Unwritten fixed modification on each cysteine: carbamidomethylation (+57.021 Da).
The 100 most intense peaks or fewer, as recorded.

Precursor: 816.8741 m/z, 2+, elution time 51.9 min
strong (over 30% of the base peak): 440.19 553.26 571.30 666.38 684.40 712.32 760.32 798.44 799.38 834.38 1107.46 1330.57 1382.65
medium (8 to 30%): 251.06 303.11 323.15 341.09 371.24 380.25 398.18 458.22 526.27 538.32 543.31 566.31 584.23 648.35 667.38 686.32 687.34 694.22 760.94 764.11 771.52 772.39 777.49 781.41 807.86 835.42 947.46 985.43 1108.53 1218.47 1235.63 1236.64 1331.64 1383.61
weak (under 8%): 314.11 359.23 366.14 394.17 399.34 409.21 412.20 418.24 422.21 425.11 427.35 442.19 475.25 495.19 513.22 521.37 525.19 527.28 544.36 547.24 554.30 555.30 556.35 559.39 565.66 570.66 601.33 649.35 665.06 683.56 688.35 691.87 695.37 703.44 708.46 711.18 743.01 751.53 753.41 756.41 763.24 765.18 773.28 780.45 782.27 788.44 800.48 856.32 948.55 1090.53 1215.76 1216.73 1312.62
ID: IHFQCIGETEDQR (99%)
Modified residues: only the fixed ones | Monoisotopic mass: 1631.7362 Da | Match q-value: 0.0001 | Protein's organism: Bacillus subtilis
Marked peaks:
| m/z | ion |
|---|---|
| 303.11 | y2 |
| 418.24 | y3 |
| 547.24 | y4 |
| 648.35 | y5 |
| 834.38 | y7 |
| 947.46 | y8 |
| 1107.46 | y9 |
| 1235.63 | y10 |
| 1382.65 | y11 |
| 691.87 | y11²⁺ |
| 760.32 | y12²⁺ |
| 251.06 | b2 |
| 398.18 | b3 |
| 526.27 | b4 |
| 686.32 | b5 |
| 799.38 | b6 |
| 856.32 | b7 |
| 985.43 | b8 |
| 1330.57 | b11 |
| 1090.53 | y9-NH3 |
| 1218.47 | y10-NH3 |
| 380.25 | b3-H2O |
| 781.41 | b6-H2O |
| 1312.62 | b11-H2O |
| 807.86 | precursor-H2O²⁺ |
| 399.34 | b3+i |
| 527.28 | b4+i |
| 649.35 | y5+i |
| 800.48 | b6+i |
| 835.42 | y7+i |
| 948.55 | y8+i |
| 1108.53 | y9+i |
| 1236.64 | y10+i |
| 1331.64 | b11+i |
| 1383.61 | y11+i |

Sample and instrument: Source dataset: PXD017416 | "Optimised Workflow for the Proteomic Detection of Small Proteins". The sample was taken from Bacillus subtilis subsp. subtilis str. 168. Sample details: strain: 168 trp+; material: cells; extract: trypsin digest; method: LTQ Orbitrap Elite, CID. The protease used was trypsin. Fragmentation used: CID. Fragment m/z values are accurate only to about 0.5.